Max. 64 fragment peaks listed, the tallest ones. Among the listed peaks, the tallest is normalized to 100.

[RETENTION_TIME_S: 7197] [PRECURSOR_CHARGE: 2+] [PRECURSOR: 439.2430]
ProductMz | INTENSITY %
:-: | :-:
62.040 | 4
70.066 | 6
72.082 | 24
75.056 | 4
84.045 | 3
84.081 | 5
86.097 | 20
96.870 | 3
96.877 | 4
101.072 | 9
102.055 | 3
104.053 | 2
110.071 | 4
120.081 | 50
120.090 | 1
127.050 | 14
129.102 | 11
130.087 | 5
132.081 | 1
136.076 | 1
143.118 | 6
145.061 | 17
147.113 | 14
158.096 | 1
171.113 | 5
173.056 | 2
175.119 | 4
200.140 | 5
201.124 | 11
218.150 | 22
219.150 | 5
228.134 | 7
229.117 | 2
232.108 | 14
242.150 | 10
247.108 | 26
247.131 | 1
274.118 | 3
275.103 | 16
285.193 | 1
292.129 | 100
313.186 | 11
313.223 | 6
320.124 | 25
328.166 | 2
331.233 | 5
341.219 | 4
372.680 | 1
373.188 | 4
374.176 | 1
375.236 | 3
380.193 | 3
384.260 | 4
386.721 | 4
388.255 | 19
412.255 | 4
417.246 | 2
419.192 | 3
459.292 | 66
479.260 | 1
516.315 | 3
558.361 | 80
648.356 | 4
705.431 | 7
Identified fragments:
147.113  y1
218.150  y2
331.233  y3
388.255  y4
459.292  y5
558.361  y6
705.431  y7
173.056  b1
320.124  b2
419.192  b3
129.102  y1-H2O
130.087  y1-NH3
200.140  y2-H2O
201.124  y2-NH3
313.223  y3-H2O
145.061  a1
292.129  a2
143.118  int. VA-CO
171.113  int. VA
228.134  int. VAG
242.150  int. AGL
313.186  int. AGLA
341.219  int. VAGL
72.082  imm V
84.081  imm K-NH3
86.097  imm L/I
120.081  imm F
Peptide: [+57.0215]-DFVAGLAK
Probability correct: 0.80
Close rivals: D[+57.0215]FVAGLAK (0.05)
Observed mass: 876.471 Da

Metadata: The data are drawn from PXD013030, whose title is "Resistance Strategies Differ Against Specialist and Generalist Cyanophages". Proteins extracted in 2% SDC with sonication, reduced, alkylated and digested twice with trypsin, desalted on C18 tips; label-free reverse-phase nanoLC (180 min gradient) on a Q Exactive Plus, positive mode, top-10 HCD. Recorded for this sample: organism: Synechococcus; treatment: cyanophage infection. The proteins had been digested by trypsin. The experiment used HCD for fragmentation.